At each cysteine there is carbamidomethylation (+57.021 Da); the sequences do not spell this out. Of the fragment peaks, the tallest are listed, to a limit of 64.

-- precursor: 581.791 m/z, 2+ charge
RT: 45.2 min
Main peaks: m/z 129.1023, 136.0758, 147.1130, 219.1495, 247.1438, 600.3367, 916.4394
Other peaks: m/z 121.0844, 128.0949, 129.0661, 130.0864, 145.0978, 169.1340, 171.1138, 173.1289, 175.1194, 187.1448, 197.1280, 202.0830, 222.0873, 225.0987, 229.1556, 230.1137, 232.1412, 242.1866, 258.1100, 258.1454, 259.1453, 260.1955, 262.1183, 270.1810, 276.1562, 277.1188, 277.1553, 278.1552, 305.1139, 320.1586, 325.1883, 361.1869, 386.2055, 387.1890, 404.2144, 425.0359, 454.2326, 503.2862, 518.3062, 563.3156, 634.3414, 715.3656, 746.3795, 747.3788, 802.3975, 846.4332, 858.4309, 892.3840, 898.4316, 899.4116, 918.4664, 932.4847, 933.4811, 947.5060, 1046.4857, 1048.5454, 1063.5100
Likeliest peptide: VFNSDPVQEK (confident)
Calculated monoisotopic mass: 1161.5666 Da | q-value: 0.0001 | Protein: WD repeat domain phosphoinositide-interacting protein 3 (A0A8R2AKN8) | Neutral mass: 1161.567 Da
Identified fragments:
129.1023: y1-H2O
130.0864: y1-NH3
147.1130: y1
169.1340: internal-PV-CO
197.1280: internal-PV
202.0830: internal-NS
219.1495: a2
230.1137: internal-QE-CO
247.1438: b2
258.1100: internal-QE
258.1454: y2-H2O
262.1183: internal-FN
276.1562: y2
325.1883: internal-PVQ
361.1869: b3
386.2055: y3-H2O
387.1890: y3-NH3
404.2144: y3
454.2326: internal-PVQE
503.2862: y4
600.3367: y5
715.3656: y6
802.3975: y7
898.4316: y8-H2O
899.4116: y8-NH3
916.4394: y8
1046.4857: y9-NH3
1063.5100: y9

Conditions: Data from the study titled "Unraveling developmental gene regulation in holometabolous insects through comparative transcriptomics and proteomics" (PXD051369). The specimen is from Bombyx mori. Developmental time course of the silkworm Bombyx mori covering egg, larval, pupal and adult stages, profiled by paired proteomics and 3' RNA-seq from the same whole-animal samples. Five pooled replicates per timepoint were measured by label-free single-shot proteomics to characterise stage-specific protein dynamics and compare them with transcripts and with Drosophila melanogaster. Protease for the digest: trypsin. Run on Orbitrap Exploris 480, fragmented with HCD.